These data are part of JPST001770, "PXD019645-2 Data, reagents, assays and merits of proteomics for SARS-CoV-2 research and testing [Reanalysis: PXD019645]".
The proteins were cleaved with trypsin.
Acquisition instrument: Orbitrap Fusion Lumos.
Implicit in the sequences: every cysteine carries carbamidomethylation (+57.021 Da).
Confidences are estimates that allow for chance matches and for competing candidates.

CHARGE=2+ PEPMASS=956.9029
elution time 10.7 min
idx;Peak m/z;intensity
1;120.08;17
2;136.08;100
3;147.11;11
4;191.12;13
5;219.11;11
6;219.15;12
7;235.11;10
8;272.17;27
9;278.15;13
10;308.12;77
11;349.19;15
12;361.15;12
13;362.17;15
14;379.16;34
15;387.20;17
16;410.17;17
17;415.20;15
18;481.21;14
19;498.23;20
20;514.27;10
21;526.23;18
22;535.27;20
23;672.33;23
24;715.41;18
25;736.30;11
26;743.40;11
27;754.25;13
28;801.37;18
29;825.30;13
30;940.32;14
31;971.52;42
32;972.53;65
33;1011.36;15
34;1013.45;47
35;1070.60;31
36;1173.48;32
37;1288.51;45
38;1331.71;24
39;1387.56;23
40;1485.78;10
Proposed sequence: SGYAFVDCPDEHWAMK
Reliability: 0.99
PTMs: only the fixed ones; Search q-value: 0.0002; Measured neutral mass: 1911.791 Da; Order taken from the database: S1-Y3, P9-D10
Ion assignments: 120.08 [F immonium] | 136.08 [Y immonium] | 147.11 [y1] | 191.12 [AF-CO internal] | 219.11 [AF internal] | 235.11 [YA internal] | 278.15 [y2] | 308.12 [b3] | 349.19 [y3] | 361.15 [b4-H2O] | 362.17 [FVD internal] | 379.16 [b4] | 498.23 [a5] | 526.23 [b5] | 535.27 [y4] | 672.33 [y5] | 736.30 [PDEHWA internal] | 801.37 [y6] | 1013.45 [y8] | 1173.48 [y9] | 1288.51 [y10] | 1387.56 [y11]